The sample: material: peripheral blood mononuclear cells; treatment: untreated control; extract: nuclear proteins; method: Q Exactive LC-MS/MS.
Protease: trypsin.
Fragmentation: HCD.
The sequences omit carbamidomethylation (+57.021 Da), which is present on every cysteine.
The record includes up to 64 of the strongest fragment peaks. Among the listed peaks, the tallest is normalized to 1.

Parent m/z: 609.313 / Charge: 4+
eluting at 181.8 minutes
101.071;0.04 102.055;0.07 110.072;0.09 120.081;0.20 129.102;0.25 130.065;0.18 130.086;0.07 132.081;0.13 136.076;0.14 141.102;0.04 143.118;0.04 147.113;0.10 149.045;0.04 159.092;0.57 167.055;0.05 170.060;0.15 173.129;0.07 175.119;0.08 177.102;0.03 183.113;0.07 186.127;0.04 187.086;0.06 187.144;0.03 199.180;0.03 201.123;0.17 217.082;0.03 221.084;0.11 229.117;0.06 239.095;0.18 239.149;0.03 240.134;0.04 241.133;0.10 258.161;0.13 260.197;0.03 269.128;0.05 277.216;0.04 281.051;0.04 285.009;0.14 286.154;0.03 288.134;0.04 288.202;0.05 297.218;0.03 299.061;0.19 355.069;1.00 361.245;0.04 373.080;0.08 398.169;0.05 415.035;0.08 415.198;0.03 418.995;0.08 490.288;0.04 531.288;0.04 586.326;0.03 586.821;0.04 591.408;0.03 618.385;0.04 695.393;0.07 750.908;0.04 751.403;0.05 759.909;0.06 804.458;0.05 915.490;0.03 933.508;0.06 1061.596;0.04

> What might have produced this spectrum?
WVEVDTWESLQKEWKETLK 99%

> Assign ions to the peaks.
{"Imm-Q": 101.07, "Imm-E": 102.06, "y1-H2O": 129.10, "y1-NH3": 130.09, "y1": 147.11, "Imm-W": 159.09, "a2": 258.16, "y2": 260.20, "b2": 286.15, "y3": 361.25, "b3": 415.20, "y4": 490.29, "y9-H2O^2": 586.33, "y9-NH3^2": 586.82, "y5": 618.39, "y11^2": 695.39, "y12-H2O^2": 750.91, "y12-NH3^2": 751.40, "y12^2": 759.91, "y6": 804.46, "y7-H2O": 915.49, "y7": 933.51, "y8": 1061.60}

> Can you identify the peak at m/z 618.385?
You are looking at y5 at m/z 618.385, which corresponds to the last 5 residues (KETLK), charge 1+.